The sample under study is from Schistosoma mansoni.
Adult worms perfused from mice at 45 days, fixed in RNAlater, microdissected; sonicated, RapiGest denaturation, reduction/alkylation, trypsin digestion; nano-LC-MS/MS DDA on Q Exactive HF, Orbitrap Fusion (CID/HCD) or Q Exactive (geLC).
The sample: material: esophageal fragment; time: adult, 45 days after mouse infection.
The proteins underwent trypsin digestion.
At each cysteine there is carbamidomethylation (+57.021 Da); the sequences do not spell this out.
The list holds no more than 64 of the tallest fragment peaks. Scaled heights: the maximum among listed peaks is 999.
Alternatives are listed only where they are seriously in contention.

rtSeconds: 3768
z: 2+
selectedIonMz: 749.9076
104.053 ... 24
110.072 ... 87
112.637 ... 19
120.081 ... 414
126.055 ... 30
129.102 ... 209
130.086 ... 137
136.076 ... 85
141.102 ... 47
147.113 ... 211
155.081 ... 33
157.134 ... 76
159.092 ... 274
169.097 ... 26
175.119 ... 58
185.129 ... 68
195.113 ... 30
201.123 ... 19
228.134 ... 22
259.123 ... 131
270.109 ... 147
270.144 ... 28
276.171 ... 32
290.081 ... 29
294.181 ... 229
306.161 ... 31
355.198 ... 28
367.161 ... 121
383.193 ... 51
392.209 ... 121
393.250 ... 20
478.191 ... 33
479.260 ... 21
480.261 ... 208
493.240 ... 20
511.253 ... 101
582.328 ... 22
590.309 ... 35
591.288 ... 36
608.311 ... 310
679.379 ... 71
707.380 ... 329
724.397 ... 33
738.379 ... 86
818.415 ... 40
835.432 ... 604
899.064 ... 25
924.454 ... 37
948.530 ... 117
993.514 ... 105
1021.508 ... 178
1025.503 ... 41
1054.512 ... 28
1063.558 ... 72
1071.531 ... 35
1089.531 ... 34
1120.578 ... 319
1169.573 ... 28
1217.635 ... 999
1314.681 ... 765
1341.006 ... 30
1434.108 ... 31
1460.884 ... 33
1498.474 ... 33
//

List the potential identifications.
IAPPGDLQVQWFK - very high

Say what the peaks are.
120.081: immonium F | 129.102: y1-H2O | 130.086: y1-NH3 | 141.102: AP-CO internal | 147.113: y1 | 155.081: PG internal | 157.134: a2 | 159.092: immonium W | 169.097: AP internal | 185.129: b2 | 195.113: PP internal | 228.134: QV internal | 270.109: PGD internal | 276.171: y2-H2O | 294.181: y2 | 367.161: PPGD internal | 383.193: PGDL internal | 480.261: y3 | 511.253: PGDLQ internal | 590.309: y4-H2O | 591.288: y4-NH3 | 707.380: y5 | 818.415: y6-NH3 | 948.530: y7 | 1063.558: y8 | 1120.578: y9 | 1217.635: y10 | 1314.681: y11

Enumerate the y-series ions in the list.
y1, y2, y3, y5, y7, y8, y9, y10 and y11.